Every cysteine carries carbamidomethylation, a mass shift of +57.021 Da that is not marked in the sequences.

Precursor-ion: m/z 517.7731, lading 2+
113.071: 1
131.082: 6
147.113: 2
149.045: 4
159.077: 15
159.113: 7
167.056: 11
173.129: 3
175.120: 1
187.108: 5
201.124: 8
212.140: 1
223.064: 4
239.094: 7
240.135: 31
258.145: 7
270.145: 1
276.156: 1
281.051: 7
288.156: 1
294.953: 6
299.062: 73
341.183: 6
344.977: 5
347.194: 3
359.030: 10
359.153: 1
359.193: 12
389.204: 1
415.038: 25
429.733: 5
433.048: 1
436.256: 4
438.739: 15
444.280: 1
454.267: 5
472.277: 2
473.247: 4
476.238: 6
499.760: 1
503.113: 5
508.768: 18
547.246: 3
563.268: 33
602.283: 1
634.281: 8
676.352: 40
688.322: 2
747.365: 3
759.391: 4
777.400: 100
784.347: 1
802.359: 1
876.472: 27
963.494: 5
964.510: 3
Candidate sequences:
1. ASVTLSEAEK: 99%
Mods: none
Calculated monoisotopic mass: 1033.5292 Da
Error: +2.4 ppm
Share of listed intensity explained: 64%
Protein match: Exosome complex component RRP42 (EXOSC7, Q15024)
Location: 2-11
Peak labels: 131.082: a2 | 147.113: y1 | 159.077: b2 | 173.129: int VT-CO | 201.124: int VT | 240.135: b3-H2O | 258.145: b3 | 276.156: y2 | 341.183: b4-H2O | 347.194: y3 | 359.193: b4 | 389.204: y7++ | 429.733: y8-H2O++ | 438.739: y8++ | 444.280: a5 | 454.267: b5-H2O | 472.277: b5 | 473.247: y9-H2O++ | 476.238: y4 | 508.768: prec-H2O++ | 563.268: y5 | 676.352: y6 | 759.391: b8 | 777.400: y7 | 876.472: y8 | 963.494: y9
Likely also present: SVTEQGAELSNEER (3+), giving 175.120: y1 | 187.108: b2 | 288.156: b3 | 547.246: y4 | 602.283: b6 | 634.281: y5 | 747.365: y6 | 802.359: b8

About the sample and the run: Source species: Homo sapiens. Proteolytic enzyme: trypsin. MS2 fragmentation method: HCD.